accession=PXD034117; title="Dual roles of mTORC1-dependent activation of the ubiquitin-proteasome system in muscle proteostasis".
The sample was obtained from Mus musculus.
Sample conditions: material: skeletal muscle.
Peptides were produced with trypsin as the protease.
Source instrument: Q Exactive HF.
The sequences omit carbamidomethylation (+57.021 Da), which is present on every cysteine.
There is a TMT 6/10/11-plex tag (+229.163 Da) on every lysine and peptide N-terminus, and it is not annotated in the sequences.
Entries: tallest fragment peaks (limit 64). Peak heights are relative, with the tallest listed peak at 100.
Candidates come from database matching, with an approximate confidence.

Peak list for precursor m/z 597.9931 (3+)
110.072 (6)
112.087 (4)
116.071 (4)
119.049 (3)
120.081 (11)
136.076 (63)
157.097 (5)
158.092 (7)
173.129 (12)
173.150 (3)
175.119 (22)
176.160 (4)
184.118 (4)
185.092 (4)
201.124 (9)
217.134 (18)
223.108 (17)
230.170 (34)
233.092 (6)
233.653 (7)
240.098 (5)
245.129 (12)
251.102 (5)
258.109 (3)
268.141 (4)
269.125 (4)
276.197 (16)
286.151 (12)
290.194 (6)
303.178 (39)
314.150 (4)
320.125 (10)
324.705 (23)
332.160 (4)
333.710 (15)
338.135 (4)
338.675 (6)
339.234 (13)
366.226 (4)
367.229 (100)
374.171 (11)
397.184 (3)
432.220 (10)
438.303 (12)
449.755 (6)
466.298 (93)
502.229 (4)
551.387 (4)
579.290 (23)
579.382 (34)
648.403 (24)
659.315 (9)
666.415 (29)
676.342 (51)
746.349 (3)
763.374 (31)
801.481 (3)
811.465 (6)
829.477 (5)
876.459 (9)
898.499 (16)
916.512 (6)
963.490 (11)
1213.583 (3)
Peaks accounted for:
- y1, 175.119
- y2, 303.178
- y3, 432.220
- y4, 579.290
- y5, 676.342
- y5^2+, 338.675
- y6, 763.374
- y7, 876.459
- y8, 963.490
- y10, 1213.583
- b1, 367.229
- b1^2+, 184.118
- b2, 466.298
- b2^2+, 233.653
- b3, 579.382
- b3^2+, 290.194
- b4, 666.415
- b4^2+, 333.710
- b5, 829.477
- b6, 916.512
- y1-17, 158.092
- y2-17, 286.151
- y5-17, 659.315
- y6-17, 746.349
- b4-18, 648.403
- b4-18^2+, 324.705
- b5-18, 811.465
- b6-18, 898.499
- b6-18^2+, 449.755
- a1, 339.234
- a2, 438.303
- a3, 551.387
- a5, 801.481
- internal SP-28, 157.097
- internal IS-28, 173.129
- internal SP, 185.092
- internal IS, 201.124
- internal PF-28, 217.134
- internal SY-28, 223.108
- internal SY-18, 233.092
- internal EQ-18, 240.098
- internal PF, 245.129
- internal SY, 251.102
- internal EQ, 258.109
- internal SPF-18, 314.150
- internal SYS-18, 320.125
- internal SPF, 332.160
- internal SYS, 338.135
- internal PFE, 374.171
- internal PFEQ, 502.229
- imm(H), 110.072
- imm(R-17), 112.087
- imm(F), 120.081
- imm(Y), 136.076
- intact tag, 230.170
Best hit: HVISYSLSPFEQR [confident, 99%]
Modified residues: only the fixed ones | Formula: C79[13C]4H127N20[15N]O23 | Calculated mass: 1790.9518 Da | Bonds covered: 12 of 12 | From protein: Cytochrome b-c1 complex subunit 8 (Uqcrq, Q9CQ69) | Protein positions: 13-25 | Protein's organism: Mus musculus | Measured neutral mass: 1790.957 Da